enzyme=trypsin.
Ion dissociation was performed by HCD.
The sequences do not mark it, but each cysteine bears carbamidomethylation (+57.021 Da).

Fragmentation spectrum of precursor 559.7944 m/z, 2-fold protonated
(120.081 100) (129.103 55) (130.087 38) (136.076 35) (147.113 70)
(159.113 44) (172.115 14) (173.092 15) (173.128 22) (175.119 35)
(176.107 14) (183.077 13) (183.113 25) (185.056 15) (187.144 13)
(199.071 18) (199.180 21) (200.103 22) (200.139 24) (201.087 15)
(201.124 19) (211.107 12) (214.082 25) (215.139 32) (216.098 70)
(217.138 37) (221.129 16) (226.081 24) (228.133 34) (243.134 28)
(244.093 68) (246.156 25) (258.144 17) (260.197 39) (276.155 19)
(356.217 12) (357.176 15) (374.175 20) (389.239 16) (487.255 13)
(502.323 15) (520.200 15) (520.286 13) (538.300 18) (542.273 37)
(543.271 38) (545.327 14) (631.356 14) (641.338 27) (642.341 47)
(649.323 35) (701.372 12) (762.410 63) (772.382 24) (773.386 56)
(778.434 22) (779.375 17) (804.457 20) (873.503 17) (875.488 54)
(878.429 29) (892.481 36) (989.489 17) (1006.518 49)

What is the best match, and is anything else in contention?
NEIIEMIEK 0.99

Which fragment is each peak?
mz,ion
147.113,y1 +K
276.155,y2 +E
389.239,y3 +I
520.286,y4 +M
649.323,y5 +E
762.410,y6 +I
875.488,y7 +I
244.093,b2 +NE
357.176,b3 +I
129.103,y1-H2O
130.087,y1-NH3
258.144,y2-H2O
226.081,b2-H2O
216.098,a2
356.217,internal EII
374.175,internal IEM